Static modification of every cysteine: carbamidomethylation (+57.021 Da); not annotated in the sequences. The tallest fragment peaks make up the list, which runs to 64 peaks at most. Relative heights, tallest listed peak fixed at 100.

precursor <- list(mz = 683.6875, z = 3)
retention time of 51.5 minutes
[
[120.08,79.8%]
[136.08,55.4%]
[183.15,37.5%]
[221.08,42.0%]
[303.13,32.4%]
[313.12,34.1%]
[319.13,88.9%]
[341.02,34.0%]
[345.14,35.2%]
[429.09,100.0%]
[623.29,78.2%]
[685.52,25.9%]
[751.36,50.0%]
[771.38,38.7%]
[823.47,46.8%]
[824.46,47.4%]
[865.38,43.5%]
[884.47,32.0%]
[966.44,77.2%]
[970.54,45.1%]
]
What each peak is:
m/z 623.29: y5+
m/z 751.36: y6+
m/z 865.38: y7+
m/z 966.44: y8+
m/z 823.47: b8+
m/z 970.54: b9+
m/z 120.08: immonium F
m/z 136.08: immonium Y
m/z 824.46: b8+ M+1
Sequence: VANKPLAEFITNQGNNYR (0.90)
Formula: C90H141N27O28 | Theoretical neutral mass: 2048.0439 Da | Precursor mass error: -1.6 ppm | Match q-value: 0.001 | From protein: feruloyl esterase (AO090701000644, Q2U7Y9) | Order taken from the database: V1-E8, G14-R18

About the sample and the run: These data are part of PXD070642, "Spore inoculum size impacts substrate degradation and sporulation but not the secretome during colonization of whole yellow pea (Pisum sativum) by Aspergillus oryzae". Species in the dataset: Lathyrus oleraceus and Aspergillus oryzae RIB40. Experimental condition: material: aqueous extract of colonized pea; time: 7 days; medium: whole yellow pea (solid-state fermentation). Protease: trypsin. What were the spectra measured on? Orbitrap Exploris 480.